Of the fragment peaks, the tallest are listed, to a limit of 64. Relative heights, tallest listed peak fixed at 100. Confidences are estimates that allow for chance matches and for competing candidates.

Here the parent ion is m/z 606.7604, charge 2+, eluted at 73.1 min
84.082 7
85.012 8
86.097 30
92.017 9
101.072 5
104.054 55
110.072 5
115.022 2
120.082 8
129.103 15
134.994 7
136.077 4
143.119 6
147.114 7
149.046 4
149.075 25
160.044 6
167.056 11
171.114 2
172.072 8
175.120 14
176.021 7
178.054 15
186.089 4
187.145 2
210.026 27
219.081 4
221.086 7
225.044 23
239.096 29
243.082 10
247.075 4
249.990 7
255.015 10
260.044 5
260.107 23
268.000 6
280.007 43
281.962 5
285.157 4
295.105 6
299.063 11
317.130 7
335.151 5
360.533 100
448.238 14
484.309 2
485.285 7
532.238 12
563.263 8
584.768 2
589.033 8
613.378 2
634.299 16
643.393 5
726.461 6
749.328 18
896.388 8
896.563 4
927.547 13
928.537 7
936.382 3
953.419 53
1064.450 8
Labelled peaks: immonium M at 104.05, y8 at 953.42, immonium L/I at 86.10, b2 at 260.11, y6 at 749.33, y5 at 634.30, y1 at 175.12, y3 at 448.24, y9-H2O++ at 532.24, b2-NH3 at 243.08, y4 at 563.26, y9-NH3 at 1064.45, immonium F at 120.08, y7 at 896.39, b3 at 317.13, y2 at 335.15, immonium Q at 101.07
Potential peptides:
  MQGFDADIC[Carbamidomethyl]R (confidence 99%)
PTMs: carbamidomethylation on C9
Share of listed intensity explained: 37%
Bonds covered: 8 of 9
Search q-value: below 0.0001

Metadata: Proteins were digested with trypsin. These spectra were measured on Q Exactive.